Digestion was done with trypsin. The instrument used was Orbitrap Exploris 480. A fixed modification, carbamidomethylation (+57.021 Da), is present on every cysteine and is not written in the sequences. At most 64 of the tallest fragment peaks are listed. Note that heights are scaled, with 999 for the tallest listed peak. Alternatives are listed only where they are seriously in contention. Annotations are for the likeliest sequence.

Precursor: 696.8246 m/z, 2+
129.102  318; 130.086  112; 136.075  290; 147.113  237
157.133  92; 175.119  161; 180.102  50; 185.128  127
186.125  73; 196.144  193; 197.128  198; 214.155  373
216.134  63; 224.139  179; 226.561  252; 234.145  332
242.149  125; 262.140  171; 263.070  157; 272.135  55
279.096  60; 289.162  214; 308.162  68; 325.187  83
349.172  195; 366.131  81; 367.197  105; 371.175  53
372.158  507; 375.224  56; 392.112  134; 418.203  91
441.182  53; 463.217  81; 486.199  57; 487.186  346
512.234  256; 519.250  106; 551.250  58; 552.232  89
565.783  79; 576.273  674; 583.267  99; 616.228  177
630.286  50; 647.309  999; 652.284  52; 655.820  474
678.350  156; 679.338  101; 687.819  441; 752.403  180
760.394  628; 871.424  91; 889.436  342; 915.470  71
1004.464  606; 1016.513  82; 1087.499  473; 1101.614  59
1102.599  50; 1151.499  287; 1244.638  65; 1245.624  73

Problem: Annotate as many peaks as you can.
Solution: 175.119: y1 +R, 289.162: y2 +N, 418.203: y3 +E, 519.250: y4 +T, 576.273: y5 +G, 647.309: y6 +A, 760.394: y7 +L, 889.436: y8 +E, 1004.464: y9 +D, 1151.499: y10 +M(ox), 242.149: b2 +QL, 272.135: y2-NH3, 630.286: y6-NH3, 871.424: y8-H2O, 1087.499: y10-CH4SO, 224.139: b2-H2O, 325.187: b3-CH4SO, 371.175: b3-H2O, 372.158: b3-NH3, 486.199: b4-H2O, 487.186: b4-NH3, 616.228: b5-NH3, 214.155: a2, 687.819: prec-H2O 2+, 157.133: internal-LA-CO, 185.128: internal-LA, 263.070: internal-M(ox)D, 392.112: internal-M(ox)DE

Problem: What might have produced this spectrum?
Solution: QLM(ox)DELAGTENR, 0.99